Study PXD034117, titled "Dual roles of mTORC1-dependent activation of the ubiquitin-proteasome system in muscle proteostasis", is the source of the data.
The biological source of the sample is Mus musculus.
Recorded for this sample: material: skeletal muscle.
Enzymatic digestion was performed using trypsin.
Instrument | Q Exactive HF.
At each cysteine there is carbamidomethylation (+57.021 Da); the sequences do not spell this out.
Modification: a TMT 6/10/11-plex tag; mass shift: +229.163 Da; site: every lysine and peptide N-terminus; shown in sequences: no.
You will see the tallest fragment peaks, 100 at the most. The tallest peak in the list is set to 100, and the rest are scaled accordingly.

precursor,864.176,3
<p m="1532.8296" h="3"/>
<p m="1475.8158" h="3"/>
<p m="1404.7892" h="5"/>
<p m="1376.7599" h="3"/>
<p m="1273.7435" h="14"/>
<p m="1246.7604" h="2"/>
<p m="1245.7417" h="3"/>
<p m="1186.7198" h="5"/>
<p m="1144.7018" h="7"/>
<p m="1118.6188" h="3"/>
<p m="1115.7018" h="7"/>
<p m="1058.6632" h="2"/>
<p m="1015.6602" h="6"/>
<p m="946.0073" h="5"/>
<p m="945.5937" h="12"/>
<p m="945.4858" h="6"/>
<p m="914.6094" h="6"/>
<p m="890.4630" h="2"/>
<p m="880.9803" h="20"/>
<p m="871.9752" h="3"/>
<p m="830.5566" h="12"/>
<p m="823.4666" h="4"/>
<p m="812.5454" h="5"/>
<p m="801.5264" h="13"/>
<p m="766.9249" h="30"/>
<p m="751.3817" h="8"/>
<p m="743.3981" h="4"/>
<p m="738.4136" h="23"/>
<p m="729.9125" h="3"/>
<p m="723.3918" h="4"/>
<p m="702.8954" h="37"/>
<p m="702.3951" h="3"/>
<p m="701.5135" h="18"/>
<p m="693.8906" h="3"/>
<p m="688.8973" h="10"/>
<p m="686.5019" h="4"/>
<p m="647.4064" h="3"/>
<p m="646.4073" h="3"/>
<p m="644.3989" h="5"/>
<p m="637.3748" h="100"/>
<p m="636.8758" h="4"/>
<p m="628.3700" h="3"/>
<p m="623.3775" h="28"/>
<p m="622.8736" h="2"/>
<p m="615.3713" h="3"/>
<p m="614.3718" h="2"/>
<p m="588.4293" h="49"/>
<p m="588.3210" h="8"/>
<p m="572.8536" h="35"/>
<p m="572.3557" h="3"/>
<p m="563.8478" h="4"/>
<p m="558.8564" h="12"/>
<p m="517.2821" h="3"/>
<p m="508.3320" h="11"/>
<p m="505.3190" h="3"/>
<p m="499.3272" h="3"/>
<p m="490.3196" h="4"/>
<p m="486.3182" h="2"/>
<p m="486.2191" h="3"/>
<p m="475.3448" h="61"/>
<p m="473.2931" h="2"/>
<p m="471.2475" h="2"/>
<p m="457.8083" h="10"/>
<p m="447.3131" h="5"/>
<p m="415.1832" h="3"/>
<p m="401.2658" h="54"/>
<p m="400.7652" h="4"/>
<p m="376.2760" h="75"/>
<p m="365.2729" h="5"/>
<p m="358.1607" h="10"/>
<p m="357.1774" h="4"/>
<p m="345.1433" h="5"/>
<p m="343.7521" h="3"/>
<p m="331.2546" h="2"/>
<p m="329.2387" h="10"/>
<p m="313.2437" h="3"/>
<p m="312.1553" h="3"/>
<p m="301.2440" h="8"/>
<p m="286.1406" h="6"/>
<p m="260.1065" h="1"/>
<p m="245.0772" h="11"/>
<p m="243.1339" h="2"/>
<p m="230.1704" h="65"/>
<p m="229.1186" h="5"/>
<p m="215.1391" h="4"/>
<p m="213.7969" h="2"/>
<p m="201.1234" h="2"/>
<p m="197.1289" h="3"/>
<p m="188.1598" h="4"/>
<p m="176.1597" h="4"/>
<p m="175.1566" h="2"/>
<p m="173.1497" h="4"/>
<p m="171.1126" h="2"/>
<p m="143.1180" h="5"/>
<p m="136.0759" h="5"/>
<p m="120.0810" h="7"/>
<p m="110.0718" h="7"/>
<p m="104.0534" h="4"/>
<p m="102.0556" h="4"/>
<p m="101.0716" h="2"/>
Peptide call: VKN(+0.98)LTEEMAGLDEIIVK (confident, 99%)
Modifications: deamidation on N3; Elemental formula: C107[13C]12H203N22[15N]3O35S; Calculated monoisotopic mass: 2589.4908 Da; Matched intensity: 78%; Cleavages seen: 16 of 16; Species: Mus musculus
Assigned peaks:
y1	376.2760
y2	475.3448
y3	588.4293
y4	701.5135
y5	830.5566
y6++	473.2931
y7	1058.6632
y9	1186.7198
b1	329.2387
b2	686.5019
b2++	343.7521
b3	801.5264
b3++	401.2658
b4	914.6094
b4++	457.8083
b5	1015.6602
b5++	508.3320
b6	1144.7018
b6++	572.8536
b7	1273.7435
b7++	637.3748
b8	1404.7892
b8++	702.8954
b9	1475.8158
b9++	738.4136
b10	1532.8296
b10++	766.9249
b11++	823.4666
b12++	880.9803
y5-H2O	812.5454
b5-H2O++	499.3272
b6-H2O++	563.8478
b7-H2O++	628.3700
b8-H2O++	693.8906
b12-H2O++	871.9752
a1	301.2440
a7	1245.7417
internal GL-CO	143.1180
internal GL	171.1126
internal LT-H2O	197.1289
internal N(+0.98)L-CO	201.1234
internal LT	215.1391
internal N(+0.98)L	229.1186
internal EI	243.1339
internal DE	245.0772
internal MAG	260.1065
internal GLD	286.1406
internal AGLD	357.1774
internal LDE	358.1607
internal GLDE	415.1832
internal LDEI	471.2475
immonium E	102.0556
immonium M	104.0534
intact tag	230.1704